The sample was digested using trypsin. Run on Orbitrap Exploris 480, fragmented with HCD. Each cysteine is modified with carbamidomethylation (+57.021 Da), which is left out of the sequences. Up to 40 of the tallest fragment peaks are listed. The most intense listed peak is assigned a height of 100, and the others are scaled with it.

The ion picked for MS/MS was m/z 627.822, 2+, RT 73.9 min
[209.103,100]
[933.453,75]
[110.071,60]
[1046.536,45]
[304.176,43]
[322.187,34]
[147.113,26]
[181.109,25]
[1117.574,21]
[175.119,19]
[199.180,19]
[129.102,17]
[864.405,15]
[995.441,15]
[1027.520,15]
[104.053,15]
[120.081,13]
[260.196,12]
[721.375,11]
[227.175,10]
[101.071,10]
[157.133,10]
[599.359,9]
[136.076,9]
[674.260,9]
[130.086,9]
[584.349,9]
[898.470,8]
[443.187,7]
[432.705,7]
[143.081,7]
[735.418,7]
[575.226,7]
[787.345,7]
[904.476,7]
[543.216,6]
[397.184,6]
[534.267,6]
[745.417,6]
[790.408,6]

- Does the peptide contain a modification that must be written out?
  No modification to report.

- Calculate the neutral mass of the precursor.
  M = (m/z − 1.00728) × 2 = 1253.629 Da.

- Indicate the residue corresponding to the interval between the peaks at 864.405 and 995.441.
  The spacing comes out at 131.036. That corresponds to methionine (M), residue mass 131.040.

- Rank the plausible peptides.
  HALPDMQAMLK
ID confidence: firm, 99%

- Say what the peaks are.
  147.113 y1 | 260.196 y2 | 721.375 y6 | 933.453 y8 | 1046.536 y9 | 1117.574 y10 | 209.103 b2 | 322.187 b3 | 534.267 b5 | 397.184 b7++ | 864.405 b8 | 432.705 b8++ | 995.441 b9 | 129.102 y1-H2O | 130.086 y1-NH3 | 304.176 b3-H2O | 181.109 a2 | 674.260 internal-PDMQAM | 101.071 Q immonium | 104.053 M immonium | 110.071 H immonium

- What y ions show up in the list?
  y1, y2, y6, y8, y9 and y10.

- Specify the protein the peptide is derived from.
  Outer membrane protein (RL2091, Q1MHI0, Rhizobium johnstonii), residues 110 to 120 (shared; other genes: 17).

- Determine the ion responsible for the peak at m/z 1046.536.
  At m/z 1046.536 the ion is y9, which denotes the last 9 residues (LPDMQAMLK), charge 1+.